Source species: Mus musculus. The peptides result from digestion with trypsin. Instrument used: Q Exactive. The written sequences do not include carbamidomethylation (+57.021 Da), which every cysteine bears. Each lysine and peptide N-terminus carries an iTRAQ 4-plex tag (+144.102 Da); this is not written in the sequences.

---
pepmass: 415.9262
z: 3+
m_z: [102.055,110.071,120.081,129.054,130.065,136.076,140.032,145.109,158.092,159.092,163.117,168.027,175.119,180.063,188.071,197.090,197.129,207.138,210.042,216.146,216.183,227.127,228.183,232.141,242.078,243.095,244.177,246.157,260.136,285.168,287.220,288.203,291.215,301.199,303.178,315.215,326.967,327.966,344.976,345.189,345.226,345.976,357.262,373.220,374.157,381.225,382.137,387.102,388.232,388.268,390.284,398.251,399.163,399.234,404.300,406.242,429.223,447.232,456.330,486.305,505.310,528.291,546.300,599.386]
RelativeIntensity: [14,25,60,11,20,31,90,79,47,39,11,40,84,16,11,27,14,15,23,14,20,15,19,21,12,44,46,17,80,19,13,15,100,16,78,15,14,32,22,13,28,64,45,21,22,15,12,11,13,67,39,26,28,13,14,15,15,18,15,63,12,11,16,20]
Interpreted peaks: 291.215 [y1 +K]; 390.284 [y2 +V]; 505.310 [y3 +D]; 244.177 [b1 +V]; 357.262 [b2 +L]; 486.305 [b3 +E]; 599.386 [b4 +L]; 216.183 [a1]; 102.055 [imm(E)]; 145.109 [cleaved tag]
Rank 1: VLELAADVK
Confidence: 99%
Monoisotopic mass: 1244.7584 Da | Error: -1.3 ppm | Protein: Dynein axonemal heavy chain 2 (Dnah2, P0C6F1) | Position in protein: 4183-4191 | Order taken from the database: none